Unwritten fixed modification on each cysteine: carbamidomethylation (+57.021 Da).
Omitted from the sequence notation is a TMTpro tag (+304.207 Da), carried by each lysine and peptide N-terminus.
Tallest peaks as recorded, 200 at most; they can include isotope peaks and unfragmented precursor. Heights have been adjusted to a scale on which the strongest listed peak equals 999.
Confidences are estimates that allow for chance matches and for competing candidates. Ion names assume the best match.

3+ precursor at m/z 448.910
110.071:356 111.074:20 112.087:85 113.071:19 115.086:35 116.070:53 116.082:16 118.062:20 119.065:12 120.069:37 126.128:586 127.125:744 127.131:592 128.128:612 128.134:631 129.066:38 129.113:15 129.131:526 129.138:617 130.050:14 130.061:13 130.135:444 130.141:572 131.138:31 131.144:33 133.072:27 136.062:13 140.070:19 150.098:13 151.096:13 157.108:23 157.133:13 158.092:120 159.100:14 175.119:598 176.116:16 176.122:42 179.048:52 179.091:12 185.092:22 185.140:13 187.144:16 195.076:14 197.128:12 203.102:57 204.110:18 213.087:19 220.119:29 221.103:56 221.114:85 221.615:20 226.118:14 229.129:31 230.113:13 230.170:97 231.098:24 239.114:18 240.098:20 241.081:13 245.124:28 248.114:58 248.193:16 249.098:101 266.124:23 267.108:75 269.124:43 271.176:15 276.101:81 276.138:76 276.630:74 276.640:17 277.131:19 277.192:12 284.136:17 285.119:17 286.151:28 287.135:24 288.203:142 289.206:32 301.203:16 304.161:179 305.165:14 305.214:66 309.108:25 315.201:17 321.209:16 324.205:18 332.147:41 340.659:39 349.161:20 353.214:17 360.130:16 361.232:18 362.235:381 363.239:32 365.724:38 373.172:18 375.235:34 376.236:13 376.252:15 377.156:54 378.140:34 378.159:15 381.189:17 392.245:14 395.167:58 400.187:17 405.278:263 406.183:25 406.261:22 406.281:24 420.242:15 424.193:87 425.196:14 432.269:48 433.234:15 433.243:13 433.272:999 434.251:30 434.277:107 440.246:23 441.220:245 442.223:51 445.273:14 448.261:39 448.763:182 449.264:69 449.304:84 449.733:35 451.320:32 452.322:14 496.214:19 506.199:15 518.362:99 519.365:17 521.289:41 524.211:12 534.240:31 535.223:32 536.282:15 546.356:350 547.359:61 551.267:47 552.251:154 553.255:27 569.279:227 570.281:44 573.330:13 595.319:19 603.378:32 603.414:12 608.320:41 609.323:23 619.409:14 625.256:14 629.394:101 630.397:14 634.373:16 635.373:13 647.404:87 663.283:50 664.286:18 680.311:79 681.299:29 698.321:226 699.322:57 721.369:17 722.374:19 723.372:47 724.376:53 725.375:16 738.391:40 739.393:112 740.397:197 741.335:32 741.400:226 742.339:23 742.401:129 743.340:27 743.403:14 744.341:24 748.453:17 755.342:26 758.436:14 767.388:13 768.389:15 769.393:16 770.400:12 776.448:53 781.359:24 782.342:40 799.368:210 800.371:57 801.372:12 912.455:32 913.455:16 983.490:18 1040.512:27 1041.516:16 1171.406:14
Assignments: 175.119 (y1) | 304.161 (y2) | 441.220 (y3) | 221.114 (y3^2+) | 569.279 (y4) | 698.321 (y5) | 799.368 (y6) | 400.187 (y6^2+) | 912.455 (y7) | 983.490 (y8) | 362.235 (b1) | 433.272 (b2) | 546.356 (b3) | 647.404 (b4) | 776.448 (b5) | 521.289 (b7^2+) | 157.108 (y1-H2O) | 158.092 (y1-NH3) | 286.151 (y2-H2O) | 287.135 (y2-NH3) | 424.193 (y3-NH3) | 551.267 (y4-H2O) | 552.251 (y4-NH3) | 276.138 (y4-H2O^2+) | 276.630 (y4-NH3^2+) | 680.311 (y5-H2O) | 681.299 (y5-NH3) | 340.659 (y5-H2O^2+) | 781.359 (y6-H2O) | 782.342 (y6-NH3) | 629.394 (b4-H2O) | 758.436 (b5-H2O) | 405.278 (a2) | 518.362 (a3) | 619.409 (a4) | 748.453 (a5) | 203.102 (int. TE-CO) | 213.087 (int. TE-H2O) | 231.098 (int. TE) | 239.114 (int. HE-CO) | 249.098 (int. HE-H2O) | 266.124 (int. QH) | 267.108 (int. HE) | 377.156 (int. EQH-H2O) | 395.167 (int. EQH) | 496.214 (int. TEQH) | 524.211 (int. EQHE) | 110.071 (imm(H)) | 112.087 (imm(R-NH3)) | 129.113 (imm(R)) | 305.214 (tag ion) | 126.128 (reporter) | 127.125 (reporter) | 127.131 (reporter) | 128.128 (reporter) | 128.134 (reporter) | 129.131 (reporter) | 129.138 (reporter) | 130.135 (reporter) | 130.141 (reporter) | 131.138 (reporter) | 131.144 (reporter) | 111.074 (imm(H) iso1) | 176.122 (y1 iso1) | 221.615 (y3^2+ iso1) | 276.640 (y4-H2O^2+ iso1) | 277.131 (y4-NH3^2+ iso1) | 305.165 (y2 iso1) | 363.239 (b1 iso1) | 378.159 (int. EQH-H2O iso1) | 406.281 (a2 iso1) | 425.196 (y3-NH3 iso1) | 434.277 (b2 iso1) | 442.223 (y3 iso1) | 519.365 (a3 iso1) | 547.359 (b3 iso1) | 553.255 (y4-NH3 iso1) | 570.281 (y4 iso1) | 630.397 (b4-H2O iso1) | 699.322 (y5 iso1) | 800.371 (y6 iso1) | 801.372 (y6 iso2) | 913.455 (y7 iso1)
Best hit: GALTEQHER
Confidence: 0.99
Modified residues: only the fixed ones; Elemental formula: C50[13C]7H94N16[15N]2O19; Intensity explained: 76%; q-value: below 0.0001; Observed mass: 1343.708 Da; Residues the ladder does not order: none

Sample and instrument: The sample was sourced from Homo sapiens. Enzymatic digestion was performed using trypsin. Fragmentation by HCD; spectra measured on Orbitrap Exploris 480.